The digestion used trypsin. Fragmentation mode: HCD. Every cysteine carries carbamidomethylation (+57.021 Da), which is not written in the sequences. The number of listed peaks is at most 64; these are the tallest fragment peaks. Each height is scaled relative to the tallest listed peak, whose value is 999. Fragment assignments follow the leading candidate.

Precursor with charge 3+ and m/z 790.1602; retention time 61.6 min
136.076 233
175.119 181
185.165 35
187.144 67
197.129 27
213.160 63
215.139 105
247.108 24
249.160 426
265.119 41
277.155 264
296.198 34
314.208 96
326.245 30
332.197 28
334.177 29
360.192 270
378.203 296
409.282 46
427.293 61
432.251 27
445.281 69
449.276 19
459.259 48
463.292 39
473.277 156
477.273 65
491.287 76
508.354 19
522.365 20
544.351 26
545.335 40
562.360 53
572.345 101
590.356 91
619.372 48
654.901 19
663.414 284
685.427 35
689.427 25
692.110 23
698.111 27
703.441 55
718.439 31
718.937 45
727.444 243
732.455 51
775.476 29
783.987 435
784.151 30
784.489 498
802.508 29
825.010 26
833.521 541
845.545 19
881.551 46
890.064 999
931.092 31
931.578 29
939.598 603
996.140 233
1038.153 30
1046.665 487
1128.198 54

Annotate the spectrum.
- 175.119: y1
- 619.372: y5
- 732.455: y6
- 845.545: y7
- 663.414: y11^2
- 727.444: y12^2
- 783.987: y13^2
- 833.521: y14^2
- 890.064: y15^2
- 939.598: y16^2
- 996.140: y17^2
- 1046.665: y18^2
- 698.111: y18^3
- 1128.198: y19^2
- 277.155: b2
- 378.203: b3
- 491.287: b4
- 590.356: b5
- 703.441: b6
- 802.508: b7
- 654.901: y11-NH3^2
- 718.937: y12-NH3^2
- 775.476: y13-NH3^2
- 825.010: y14-NH3^2
- 881.551: y15-NH3^2
- 931.092: y16-NH3^2
- 1038.153: y18-NH3^2
- 360.192: b3-H2O
- 473.277: b4-H2O
- 572.345: b5-H2O
- 685.427: b6-H2O
- 249.160: a2
- 463.292: a4
- 562.360: a5
- 784.151: prec-H2O^3
- 784.489: prec-NH3^3
- 185.165: internal LV-CO
- 187.144: internal TL-CO
- 197.129: internal TL-H2O
- 213.160: internal LV
- 215.139: internal TL
- 247.108: internal YT-H2O
- 265.119: internal YT
- 296.198: internal TLV-H2O
- 314.208: internal TLV
- 326.245: internal LVL
- 427.293: internal TLVL
- 477.273: internal YTLV
- 136.076: immonium Y

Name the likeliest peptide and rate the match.
LYTLVLVLQPQRVLLGMKKR, probability 99%